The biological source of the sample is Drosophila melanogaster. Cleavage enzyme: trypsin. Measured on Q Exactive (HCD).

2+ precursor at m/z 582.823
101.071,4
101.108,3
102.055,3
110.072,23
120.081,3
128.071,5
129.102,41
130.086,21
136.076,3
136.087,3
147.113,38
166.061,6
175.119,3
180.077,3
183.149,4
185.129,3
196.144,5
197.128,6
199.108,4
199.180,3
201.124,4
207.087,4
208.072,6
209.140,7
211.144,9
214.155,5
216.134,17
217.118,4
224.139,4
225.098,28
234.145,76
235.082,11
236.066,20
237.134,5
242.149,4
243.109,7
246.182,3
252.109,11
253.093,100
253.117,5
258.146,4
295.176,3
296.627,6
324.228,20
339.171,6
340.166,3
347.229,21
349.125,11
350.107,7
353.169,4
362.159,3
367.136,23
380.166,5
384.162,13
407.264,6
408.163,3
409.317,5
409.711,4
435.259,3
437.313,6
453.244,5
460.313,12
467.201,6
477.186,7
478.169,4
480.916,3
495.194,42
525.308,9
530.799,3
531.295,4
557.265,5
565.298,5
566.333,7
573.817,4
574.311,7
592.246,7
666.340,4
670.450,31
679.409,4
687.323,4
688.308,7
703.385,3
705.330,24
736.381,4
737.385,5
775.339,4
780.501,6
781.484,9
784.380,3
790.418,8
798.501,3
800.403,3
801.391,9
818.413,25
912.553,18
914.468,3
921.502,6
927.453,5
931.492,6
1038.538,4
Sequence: DHNQPLLISK - confident, 99%
Modifications: none | Elemental formula: C51H85N15O16 | Monoisotopic mass: 1163.6299 Da | Explained intensity: 77% | Protein: Protein piwi (piwi, Q9VKM1) | Location: 338-347 | Taxon: Drosophila melanogaster | Neutral mass: 1163.631 Da
Matched peaks: 147.113 y1 | 234.145 y2 | 347.229 y3 | 460.313 y4 | 670.450 y6 | 798.501 y7 | 912.553 y8 | 525.308 y9 2+ | 253.093 b2 | 367.136 b3 | 495.194 b4 | 592.246 b5 | 296.627 b5 2+ | 705.330 b6 | 353.169 b6 2+ | 818.413 b7 | 409.711 b7 2+ | 931.492 b8 | 129.102 y1-H2O | 130.086 y1-NH3 | 216.134 y2-H2O | 217.118 y2-NH3 | 780.501 y7-H2O | 781.484 y7-NH3 | 235.082 b2-H2O | 349.125 b3-H2O | 350.107 b3-NH3 | 477.186 b4-H2O | 478.169 b4-NH3 | 687.323 b6-H2O | 688.308 b6-NH3 | 800.403 b7-H2O | 801.391 b7-NH3 | 914.468 b8-NH3 | 225.098 a2 | 467.201 a4 | 790.418 a7 | 573.817 p-H2O 2+ | 574.311 p-NH3 2+ | 183.149 int. PL-CO | 201.124 int. IS | 211.144 int. PL | 243.109 int. NQ | 252.109 int. HN | 324.228 int. PLL | 380.166 int. HNQ | 437.313 int. PLLI | 453.244 int. NQPL | 101.071 immonium Q | 101.108 immonium K | 110.072 immonium H